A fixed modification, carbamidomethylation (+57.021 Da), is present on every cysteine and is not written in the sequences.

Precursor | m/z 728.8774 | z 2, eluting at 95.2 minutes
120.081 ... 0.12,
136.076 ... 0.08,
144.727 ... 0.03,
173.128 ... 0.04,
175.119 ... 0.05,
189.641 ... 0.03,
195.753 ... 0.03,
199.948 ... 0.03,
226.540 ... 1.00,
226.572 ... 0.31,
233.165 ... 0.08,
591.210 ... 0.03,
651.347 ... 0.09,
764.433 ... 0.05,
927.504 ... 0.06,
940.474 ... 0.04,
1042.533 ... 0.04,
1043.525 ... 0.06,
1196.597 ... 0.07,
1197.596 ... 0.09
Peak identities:
175.119  y1 +R
651.347  y5
764.433  y6 +L
927.504  y7 +Y
1042.533  y8 +D
1196.597  y10 +GP
233.165  a2
120.081  imm(F)
136.076  imm(Y)
1197.596  y10 13C
Hits:
#1 LFGPDYLEVFTR (0.99)
Mods: none
Elemental formula: C70H101N15O19
Theoretical neutral mass: 1455.7398 Da
Error: +0.3 ppm
Intensity explained: 32%
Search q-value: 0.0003
Precursor neutral mass: 1455.740 Da
Order not fixed by the main ion series: L1-F2, G3-P4, E8-T11

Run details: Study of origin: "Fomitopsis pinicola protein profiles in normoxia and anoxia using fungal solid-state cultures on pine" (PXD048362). Derived from Fomitopsis pinicola. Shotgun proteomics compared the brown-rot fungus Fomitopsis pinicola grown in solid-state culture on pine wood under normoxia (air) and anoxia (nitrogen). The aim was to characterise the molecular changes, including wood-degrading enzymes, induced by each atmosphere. The digesting enzyme was trypsin. Spectra were acquired on Orbitrap Exploris 480.